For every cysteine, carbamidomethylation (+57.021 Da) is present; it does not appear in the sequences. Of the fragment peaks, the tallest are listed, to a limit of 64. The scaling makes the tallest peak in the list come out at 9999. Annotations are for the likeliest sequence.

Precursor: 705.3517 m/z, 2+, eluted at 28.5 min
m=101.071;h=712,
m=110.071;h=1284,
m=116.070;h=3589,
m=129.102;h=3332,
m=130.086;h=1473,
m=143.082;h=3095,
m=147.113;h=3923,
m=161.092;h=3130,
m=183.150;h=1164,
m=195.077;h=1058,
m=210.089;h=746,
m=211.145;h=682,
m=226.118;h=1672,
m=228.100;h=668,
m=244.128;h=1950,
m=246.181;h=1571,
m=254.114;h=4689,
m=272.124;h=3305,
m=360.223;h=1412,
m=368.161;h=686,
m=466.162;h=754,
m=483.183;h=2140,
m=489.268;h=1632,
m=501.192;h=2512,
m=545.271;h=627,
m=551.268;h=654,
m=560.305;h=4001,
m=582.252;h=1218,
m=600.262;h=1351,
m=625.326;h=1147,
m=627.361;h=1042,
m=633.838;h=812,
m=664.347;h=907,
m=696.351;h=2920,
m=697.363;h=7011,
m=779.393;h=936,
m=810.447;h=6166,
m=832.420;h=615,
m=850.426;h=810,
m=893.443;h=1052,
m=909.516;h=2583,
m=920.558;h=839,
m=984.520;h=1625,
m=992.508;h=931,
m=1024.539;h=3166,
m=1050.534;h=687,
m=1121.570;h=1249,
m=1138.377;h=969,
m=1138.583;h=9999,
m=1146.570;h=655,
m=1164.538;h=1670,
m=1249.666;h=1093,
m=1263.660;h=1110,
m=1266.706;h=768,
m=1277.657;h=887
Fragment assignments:
147.113: y1
246.181: y2
360.223: y3
489.268: y4
560.305: y5
697.363: y6
810.447: y7
909.516: y8
1024.539: y9
1138.583: y10
272.124: b2
501.192: b4
600.262: b5
1164.538: b10
129.102: y1-H2O
130.086: y1-NH3
1121.570: y10-NH3
254.114: b2-H2O
368.161: b3-H2O
483.183: b4-H2O
582.252: b5-H2O
116.070: a1
244.128: a2
696.351: precursor-H2O^2
101.071: immonium Q
110.071: immonium H
What it could be:
1. [+42.0106]-TQNDVLHAENVK - 99%
Modifications: acetylation on the N-terminus
Molecular formula: C59H96N18O22
Calculated monoisotopic mass: 1408.6947 Da
Explained intensity: 71%
Cleavages seen: 10 of 11
Protein's organism: Homo sapiens

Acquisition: Organism(s): Homo sapiens. Proteolysis: trypsin. Note that fragmentation was by HCD.